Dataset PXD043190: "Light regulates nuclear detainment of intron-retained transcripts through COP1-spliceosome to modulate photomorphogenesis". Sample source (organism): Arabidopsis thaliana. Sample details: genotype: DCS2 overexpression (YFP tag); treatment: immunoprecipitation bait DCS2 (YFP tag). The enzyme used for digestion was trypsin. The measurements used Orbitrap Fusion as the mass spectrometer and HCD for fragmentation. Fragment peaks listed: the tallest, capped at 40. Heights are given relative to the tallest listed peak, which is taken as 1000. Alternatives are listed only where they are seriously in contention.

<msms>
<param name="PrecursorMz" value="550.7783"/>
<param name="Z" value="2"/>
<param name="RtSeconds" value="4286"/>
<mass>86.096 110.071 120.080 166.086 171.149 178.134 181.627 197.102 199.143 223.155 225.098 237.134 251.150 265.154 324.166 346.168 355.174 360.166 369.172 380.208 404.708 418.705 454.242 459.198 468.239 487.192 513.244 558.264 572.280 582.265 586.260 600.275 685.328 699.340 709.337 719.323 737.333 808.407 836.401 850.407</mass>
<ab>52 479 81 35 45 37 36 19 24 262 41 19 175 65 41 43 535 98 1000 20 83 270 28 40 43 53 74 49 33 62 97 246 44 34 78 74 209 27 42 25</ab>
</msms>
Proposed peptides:
* HIFDSHVVF (very high)
Modifications: none
Chemical formula: C53H73N13O13
Monoisotopic mass: 1099.5451 Da
Precursor mass error: -2.8 ppm
Bonds covered: 6 of 8
From protein: Coatomer subunit gamma (At4g34450, Q0WW26)
Specificity: one end was not made by the enzyme
Order not shown by the fragments: H1-I2, F3-D4
Assignments: [(86.096, "imm L/I"), (110.071, "imm H"), (120.080, "imm F"), (166.086, "y1+"), (171.149, "int VV-CO"), (197.102, "int SH-CO"), (199.143, "int VV"), (223.155, "a2+"), (225.098, "int SH"), (237.134, "int HV"), (251.150, "b2+"), (265.154, "y2+"), (324.166, "int SHV"), (360.166, "b6-H2O++"), (369.172, "b6++"), (380.208, "b3-H2O+"), (418.705, "b7++"), (468.239, "b8++"), (487.192, "int FDSH"), (513.244, "b4+"), (572.280, "a5+"), (582.265, "b5-H2O+"), (600.275, "b5+"), (685.328, "y6-H2O+"), (709.337, "a6+"), (719.323, "b6-H2O+"), (737.333, "b6+"), (808.407, "a7+"), (836.401, "b7+"), (850.407, "y7+")]